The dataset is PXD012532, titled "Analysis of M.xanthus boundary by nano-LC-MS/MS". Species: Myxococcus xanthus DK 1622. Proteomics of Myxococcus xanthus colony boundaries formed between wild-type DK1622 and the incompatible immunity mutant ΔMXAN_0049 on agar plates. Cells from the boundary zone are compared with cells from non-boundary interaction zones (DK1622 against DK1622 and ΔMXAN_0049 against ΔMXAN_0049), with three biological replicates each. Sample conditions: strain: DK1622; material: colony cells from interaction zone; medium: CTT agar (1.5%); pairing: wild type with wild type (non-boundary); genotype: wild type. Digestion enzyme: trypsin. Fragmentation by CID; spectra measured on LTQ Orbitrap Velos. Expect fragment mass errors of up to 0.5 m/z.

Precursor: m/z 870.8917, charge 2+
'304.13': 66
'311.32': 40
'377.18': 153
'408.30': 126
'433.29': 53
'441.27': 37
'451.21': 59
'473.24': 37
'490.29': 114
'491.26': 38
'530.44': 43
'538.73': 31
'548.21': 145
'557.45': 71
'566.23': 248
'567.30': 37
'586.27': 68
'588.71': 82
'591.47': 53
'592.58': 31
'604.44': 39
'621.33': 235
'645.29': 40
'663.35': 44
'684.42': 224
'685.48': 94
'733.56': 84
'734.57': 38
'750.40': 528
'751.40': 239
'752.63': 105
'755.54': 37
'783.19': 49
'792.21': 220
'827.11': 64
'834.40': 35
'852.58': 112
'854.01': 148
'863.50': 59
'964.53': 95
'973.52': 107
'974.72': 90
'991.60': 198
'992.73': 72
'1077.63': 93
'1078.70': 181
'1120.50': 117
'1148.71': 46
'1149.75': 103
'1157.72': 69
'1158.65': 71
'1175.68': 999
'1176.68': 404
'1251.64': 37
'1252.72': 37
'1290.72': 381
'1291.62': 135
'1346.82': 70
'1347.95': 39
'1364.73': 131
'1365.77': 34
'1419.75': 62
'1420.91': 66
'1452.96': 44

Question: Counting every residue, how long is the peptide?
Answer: Number of residues: 15.

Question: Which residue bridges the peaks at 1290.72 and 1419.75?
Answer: The gap equals 129.03 and corresponds to glutamate (E), which has a residue mass of 129.04.

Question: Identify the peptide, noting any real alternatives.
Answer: GTYEDPNTIEMLSDR
How sure: 0.99

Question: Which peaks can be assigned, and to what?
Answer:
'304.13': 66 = b3-H2O
'311.32': 40 = ?
'377.18': 153 = y3
'408.30': 126 = ?
'433.29': 53 = b4-H2O
'441.27': 37 = ?
'451.21': 59 = b4
'473.24': 37 = y4-NH3
'490.29': 114 = y4
'491.26': 38 = y4 iso1
'530.44': 43 = ?
'538.73': 31 = ?
'548.21': 145 = b5-H2O
'557.45': 71 = ?
'566.23': 248 = b5
'567.30': 37 = b5 iso1
'586.27': 68 = ?
'588.71': 82 = ?
'591.47': 53 = ?
'592.58': 31 = ?
'604.44': 39 = ?
'621.33': 235 = y5
'645.29': 40 = b6-H2O
'663.35': 44 = b6
'684.42': 224 = ?
'685.48': 94 = ?
'733.56': 84 = ?
'734.57': 38 = ?
'750.40': 528 = y6
'751.40': 239 = y6 iso1
'752.63': 105 = ?
'755.54': 37 = ?
'783.19': 49 = ?
'792.21': 220 = y13 2+
'827.11': 64 = ?
'834.40': 35 = ?
'852.58': 112 = ?
'854.01': 148 = ?
'863.50': 59 = y7
'964.53': 95 = y8
'973.52': 107 = b9-H2O
'974.72': 90 = ?
'991.60': 198 = b9
'992.73': 72 = b9 iso1
'1077.63': 93 = ?
'1078.70': 181 = y9
'1120.50': 117 = b10
'1148.71': 46 = ?
'1149.75': 103 = ?
'1157.72': 69 = y10-H2O
'1158.65': 71 = y10-NH3
'1175.68': 999 = y10
'1176.68': 404 = y10 iso1
'1251.64': 37 = b11
'1252.72': 37 = ?
'1290.72': 381 = y11
'1291.62': 135 = y11 iso1
'1346.82': 70 = ?
'1347.95': 39 = ?
'1364.73': 131 = b12
'1365.77': 34 = b12 iso1
'1419.75': 62 = y12
'1420.91': 66 = y12 iso1
'1452.96': 44 = ?